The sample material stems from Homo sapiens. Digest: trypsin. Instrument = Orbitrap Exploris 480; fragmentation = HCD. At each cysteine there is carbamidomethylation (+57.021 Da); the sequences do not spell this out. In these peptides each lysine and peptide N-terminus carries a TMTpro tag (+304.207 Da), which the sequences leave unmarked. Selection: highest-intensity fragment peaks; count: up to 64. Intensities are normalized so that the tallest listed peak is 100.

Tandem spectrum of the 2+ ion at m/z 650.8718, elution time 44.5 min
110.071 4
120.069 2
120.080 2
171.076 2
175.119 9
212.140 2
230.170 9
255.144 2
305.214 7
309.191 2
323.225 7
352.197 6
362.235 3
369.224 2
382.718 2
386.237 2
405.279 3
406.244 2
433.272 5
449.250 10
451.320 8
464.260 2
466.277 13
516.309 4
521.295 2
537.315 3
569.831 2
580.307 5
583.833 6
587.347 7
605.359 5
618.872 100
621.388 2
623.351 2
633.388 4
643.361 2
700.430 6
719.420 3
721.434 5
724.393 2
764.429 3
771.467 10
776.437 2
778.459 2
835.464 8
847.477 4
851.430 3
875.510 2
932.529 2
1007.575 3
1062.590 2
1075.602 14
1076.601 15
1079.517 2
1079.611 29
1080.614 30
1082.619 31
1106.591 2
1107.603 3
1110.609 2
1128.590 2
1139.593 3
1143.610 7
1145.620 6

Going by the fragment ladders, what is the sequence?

The precursor has m/z 650.8718 and charge 2+, which gives a neutral mass of 1299.729 Da.

y ladder, starting at 19.018 for water plus a proton, read from the C-terminus:
y1 175.119: +156.101 = R
y3 369.224: +194.105 = maybe P + P
y4 466.277: +97.053 = P
y5 537.315: +71.038 = A
y7 721.434: +184.119 = a gap (could be A + L/I, in either order)
Interval from the last y ion to the full peptide (MH+): 579.30 = a gap (could be M(+15.99) + Q, after taking off the terminal +304.21, in either order)

b ladder, starting at 1.007 for a proton, read from the N-terminus:
b1 362.235: +361.228 = G with the terminal +304.21
b2 433.272: +71.037 = A
b3 580.307: +147.035 = M(+15.99)
b5 764.429: +184.122 = a gap (could be A + L/I, in either order)
b6 835.464: +71.035 = A

What the steps support is GAM[Oxidation]<gap 184.122>AP<gap 194.105>R; they leave the rest open.

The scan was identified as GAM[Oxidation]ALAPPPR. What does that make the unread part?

- AL: calculated 184.121, observed 184.122
- PP: calculated 194.106, observed 194.105
The whole peptide comes to 1299.729 Da, against 1299.729 measured.

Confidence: 0.99
Annotated peaks:
y(1)	175.119
y(2)-NH3	255.144
cleaved tag	305.214
y(3)-NH3	352.197
b(1)	362.235
y(3)	369.224
a(2)	405.279
b(2)	433.272
y(4)-NH3	449.250
y(4)	466.277
b(3)-CH4SO	516.309
y(5)	537.315
b(3)	580.307
b(4)-CH4SO	587.347
parent-CH4SO^2+	618.872
b(5)-CH4SO	700.430
y(7)	721.434
b(5)	764.429
b(6)-CH4SO	771.467
b(6)	835.464
y(9)-CH4SO	875.510